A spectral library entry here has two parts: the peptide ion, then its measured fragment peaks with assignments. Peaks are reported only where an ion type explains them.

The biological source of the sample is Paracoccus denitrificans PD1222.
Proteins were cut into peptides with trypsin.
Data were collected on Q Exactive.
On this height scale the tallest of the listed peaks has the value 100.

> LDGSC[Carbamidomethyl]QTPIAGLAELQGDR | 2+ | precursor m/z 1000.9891
175.119:13 y1
286.141:3 b3
289.097:9 internal-C[Carbamidomethyl]Q
313.187:11 internal-AGLA
347.168:10 y3
373.175:4 b4
390.145:6 internal-C[Carbamidomethyl]QT
475.226:8 y4
588.311:9 y5
661.263:3 b6
744.299:9 b7-18
745.291:4 b7-17
762.308:8 b7
788.392:14 y7
901.480:4 y8
958.496:27 y9
991.978:4 precursor-18(2+)
1029.534:28 y10
1142.626:4 y11
1239.671:100 y12
1340.718:18 y13
1468.774:7 y14
Confidence in the match: almost certain